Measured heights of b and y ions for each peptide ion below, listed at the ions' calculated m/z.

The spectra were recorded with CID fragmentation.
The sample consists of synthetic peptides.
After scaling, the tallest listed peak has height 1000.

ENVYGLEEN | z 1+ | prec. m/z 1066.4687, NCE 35
pk 391.146 50 y3
pk 504.230 60 y4
pk 506.225 20 b4
pk 561.251 250 y5
pk 563.246 50 b5
pk 676.330 410 b6
pk 724.315 640 y6
pk 805.373 500 b7
pk 823.383 270 y7
pk 934.415 1000 b8
pk 937.426 80 y8

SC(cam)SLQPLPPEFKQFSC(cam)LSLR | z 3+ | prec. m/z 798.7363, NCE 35
pk 248.070 10 b2
pk 335.102 20 b3
pk 448.186 20 b4
pk 505.758 20 y8^2
pk 569.805 20 y9^2
pk 576.245 70 b5
pk 643.340 30 y10^2
pk 692.850 10 b12^2
pk 707.861 10 y11^2
pk 735.382 60 y6
pk 756.387 40 y12^2
pk 786.381 50 b7
pk 804.914 70 y13^2
pk 830.414 10 b14^2
pk 861.456 20 y14^2
pk 882.450 20 y7
pk 883.434 10 b8
pk 909.982 1000 y15^2
pk 974.011 140 y16^2
pk 1010.509 40 y8
pk 1030.553 50 y17^2
pk 1074.070 160 y18^2
pk 1109.530 10 b10

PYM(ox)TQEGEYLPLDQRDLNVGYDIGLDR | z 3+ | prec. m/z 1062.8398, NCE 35
pk 408.159 50 b3
pk 460.251 20 y4
pk 509.206 20 b4
pk 573.336 210 y5
pk 637.265 40 b5
pk 688.362 30 y6
pk 753.389 20 y13^2
pk 766.308 80 b6
pk 817.418 540 y14^2
pk 851.426 20 y7
pk 874.932 60 y15^2
pk 908.447 70 y8
pk 919.425 30 b15^2
pk 931.474 20 y16^2
pk 952.372 80 b8
pk 976.938 60 b16^2
pk 980.000 1000 y17^2
pk 1007.516 50 y9
pk 1036.542 330 y18^2
pk 1115.435 80 b9
pk 1118.074 260 y19^2
pk 1121.559 50 y10
pk 1140.036 60 b19^2
pk 1168.547 20 b20^2
pk 1182.595 60 y20^2
pk 1211.106 620 y21^2
pk 1228.519 180 b10
pk 1234.643 60 y11
pk 1250.078 20 b21^2
pk 1275.627 350 y22^2
pk 1307.592 110 b22^2
pk 1325.572 10 b11
pk 1339.656 30 y23^2
pk 1349.670 30 y12
pk 1364.134 20 b23^2
pk 1390.180 320 y24^2
pk 1392.645 20 b24^2
pk 1438.656 20 b12
pk 1449.187 20 b25^2
pk 1463.698 190 y25^2
pk 1505.771 20 y13
pk 1506.700 60 b26^2
pk 1545.230 20 y26^2
pk 1553.683 90 b13
pk 1633.829 30 y14

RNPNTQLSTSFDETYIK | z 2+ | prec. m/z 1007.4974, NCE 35
pk 423.260 90 y3
pk 456.238 10 b8^2
pk 482.247 70 b4
pk 506.762 10 b9^2
pk 524.308 210 y4
pk 583.295 80 b5
pk 623.812 10 b11^2
pk 652.324 20 y11^2
pk 653.350 430 y5
pk 681.326 60 b12^2
pk 711.353 230 b6
pk 716.354 20 y12^2
pk 745.847 50 b13^2
pk 766.878 20 y13^2
pk 768.377 110 y6
pk 796.371 330 b14^2
pk 824.437 500 b7
pk 872.425 20 y15^2
pk 877.903 130 b15^2
pk 911.469 250 b8
pk 915.446 100 y7
pk 929.447 30 y16^2
pk 934.445 130 b16^2
pk 1012.517 110 b9
pk 1099.549 180 b10
pk 1103.526 100 y9
pk 1190.558 220 y10
pk 1246.617 260 b11
pk 1303.642 120 y11
pk 1361.644 1000 b12
pk 1431.700 20 y12
pk 1490.687 390 b13
pk 1532.748 40 y13
pk 1591.735 210 b14
pk 1743.844 90 y15
pk 1754.798 290 b15
pk 1857.886 30 y16
pk 1867.882 160 b16

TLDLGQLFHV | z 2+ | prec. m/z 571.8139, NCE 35
pk 215.139 280 b2
pk 255.145 170 y2
pk 330.166 450 b3
pk 402.214 270 y3
pk 443.250 210 b4
pk 464.748 50 y8^2
pk 500.271 140 b5
pk 513.274 400 b9^2
pk 515.298 310 y4
pk 628.330 100 b6
pk 643.356 100 y5
pk 700.378 650 y6
pk 741.414 160 b7
pk 813.462 230 y7
pk 888.483 150 b8
pk 928.489 1000 y8

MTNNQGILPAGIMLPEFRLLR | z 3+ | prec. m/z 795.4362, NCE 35
pk 461.181 20 b4
pk 465.780 10 y7^2
pk 522.322 20 y8^2
pk 587.842 10 y9^2
pk 589.240 90 b5
pk 644.384 10 y10^2
pk 646.261 20 b6
pk 672.895 20 y11^2
pk 704.457 20 y5
pk 708.413 20 y12^2
pk 756.940 400 y13^2
pk 759.345 50 b7
pk 813.482 650 y14^2
pk 870.024 170 y15^2
pk 872.429 10 b8
pk 898.534 1000 y16^2
pk 962.564 170 y17^2
pk 969.482 20 b9
pk 1019.585 140 y18^2
pk 1076.607 90 y19^2
pk 1127.130 20 y20^2

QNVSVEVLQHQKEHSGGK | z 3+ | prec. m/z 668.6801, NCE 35
pk 243.109 20 b2
pk 342.177 30 b3
pk 348.188 20 y4
pk 429.209 10 b4
pk 435.725 20 y8^2
pk 485.247 40 y5
pk 504.254 70 y9^2
pk 568.284 70 y10^2
pk 614.289 120 y6
pk 624.826 230 y11^2
pk 631.828 110 b11^2
pk 657.320 1000 b6
pk 674.360 120 y12^2
pk 695.875 10 b12^2
pk 738.881 650 y13^2
pk 742.384 60 y7
pk 756.389 20 b7
pk 760.397 20 b13^2
pk 788.416 300 y14^2
pk 828.926 20 b14^2
pk 831.932 640 y15^2
pk 869.473 10 b8
pk 870.443 40 y8
pk 872.442 30 b15^2
pk 881.466 320 y16^2
pk 900.953 120 b16^2
pk 929.464 80 b17^2
pk 938.487 70 y17^2
pk 1007.502 20 y9

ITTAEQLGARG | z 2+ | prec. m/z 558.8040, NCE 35
pk 215.139 100 b2
pk 232.140 60 y2
pk 303.178 70 y3
pk 360.199 370 y4
pk 387.224 30 b4
pk 451.738 230 y9^2
pk 473.283 180 y5
pk 502.262 80 y10^2
pk 516.266 60 b5
pk 521.288 1000 b10^2
pk 601.342 210 y6
pk 644.325 80 b6
pk 730.384 240 y7
pk 757.409 180 b7
pk 801.421 140 y8
pk 814.430 50 b8
pk 885.468 80 b9
pk 902.469 500 y9
pk 1003.517 50 y10

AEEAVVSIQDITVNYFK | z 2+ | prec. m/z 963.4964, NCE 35
pk 294.181 60 y2
pk 330.130 40 b3
pk 401.167 60 b4
pk 457.245 140 y3
pk 500.235 250 b5
pk 571.287 830 y4
pk 599.304 310 b6
pk 670.356 260 y5
pk 686.336 100 b7
pk 763.417 20 y13^2
pk 771.404 580 y6
pk 798.935 10 y14^2
pk 799.420 150 b8
pk 863.457 30 y15^2
pk 884.488 120 y7
pk 927.478 120 b9
pk 999.515 370 y8
pk 1042.505 90 b10
pk 1127.573 780 y9
pk 1155.589 270 b11
pk 1240.657 250 y10
pk 1256.637 130 b12
pk 1327.689 1000 y11
pk 1355.705 230 b13
pk 1426.758 460 y12
pk 1469.748 110 b14
pk 1525.826 50 y13
pk 1596.863 20 y14
pk 1632.812 80 b15
pk 1779.880 50 b16